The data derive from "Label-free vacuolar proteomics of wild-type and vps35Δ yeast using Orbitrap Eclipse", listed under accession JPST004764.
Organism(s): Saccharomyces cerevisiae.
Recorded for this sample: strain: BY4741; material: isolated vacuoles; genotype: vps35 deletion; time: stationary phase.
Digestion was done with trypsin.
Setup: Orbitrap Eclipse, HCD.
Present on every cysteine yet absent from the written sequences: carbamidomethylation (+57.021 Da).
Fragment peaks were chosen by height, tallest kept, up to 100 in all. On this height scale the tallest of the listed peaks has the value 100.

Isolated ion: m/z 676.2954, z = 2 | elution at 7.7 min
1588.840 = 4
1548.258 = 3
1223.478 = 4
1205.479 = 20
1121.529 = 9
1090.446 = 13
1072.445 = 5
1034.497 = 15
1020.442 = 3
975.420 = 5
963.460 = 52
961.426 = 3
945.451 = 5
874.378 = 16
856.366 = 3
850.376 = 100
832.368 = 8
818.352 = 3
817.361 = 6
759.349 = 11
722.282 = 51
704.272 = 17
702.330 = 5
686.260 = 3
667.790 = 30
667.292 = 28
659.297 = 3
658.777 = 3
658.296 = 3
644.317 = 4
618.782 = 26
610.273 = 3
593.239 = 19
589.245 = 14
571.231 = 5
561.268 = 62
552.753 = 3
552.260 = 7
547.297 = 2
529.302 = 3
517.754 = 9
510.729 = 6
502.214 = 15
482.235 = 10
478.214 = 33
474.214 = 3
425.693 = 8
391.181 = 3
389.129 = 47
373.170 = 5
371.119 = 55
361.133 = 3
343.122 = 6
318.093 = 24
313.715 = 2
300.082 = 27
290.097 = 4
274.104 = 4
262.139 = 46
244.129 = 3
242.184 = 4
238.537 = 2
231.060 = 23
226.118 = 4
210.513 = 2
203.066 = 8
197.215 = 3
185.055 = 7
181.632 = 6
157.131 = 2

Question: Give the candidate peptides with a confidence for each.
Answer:
1. DDSAIKEDSEDK, near certain

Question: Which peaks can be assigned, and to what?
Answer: 262.139 = y(2)+; 391.181 = y(3)+; 478.214 = y(4)+; 593.239 = y(5)+; 722.282 = y(6)+; 850.376 = y(7)+; 425.693 = y(7)++; 963.460 = y(8)+; 482.235 = y(8)++; 1034.497 = y(9)+; 517.754 = y(9)++; 1121.529 = y(10)+; 561.268 = y(10)++; 618.782 = y(11)++; 231.060 = b(2)+; 318.093 = b(3)+; 389.129 = b(4)+; 502.214 = b(5)+; 759.349 = b(7)+; 874.378 = b(8)+; 1090.446 = b(10)+; 1205.479 = b(11)+; 244.129 = y(2)-H2O+; 373.170 = y(3)-H2O+; 704.272 = y(6)-H2O+; 832.368 = y(7)-H2O+; 945.451 = y(8)-H2O+; 552.260 = y(10)-H2O++; 552.753 = y(10)-NH3++; 610.273 = y(11)-NH3++; 300.082 = b(3)-H2O+; 371.119 = b(4)-H2O+; 856.366 = b(8)-H2O+; 1072.445 = b(10)-H2O+; 203.066 = a(2)+; 290.097 = a(3)+; 361.133 = a(4)+; 474.214 = a(5)+; 667.292 = p-H2O++; 242.184 = int IK; 274.104 = int DSA; 667.790 = p-H2O++ 13C

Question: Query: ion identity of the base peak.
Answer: m/z 850.376 is due to y(7)+, that is, the last 7 residues (KEDSEDK), charge 1+.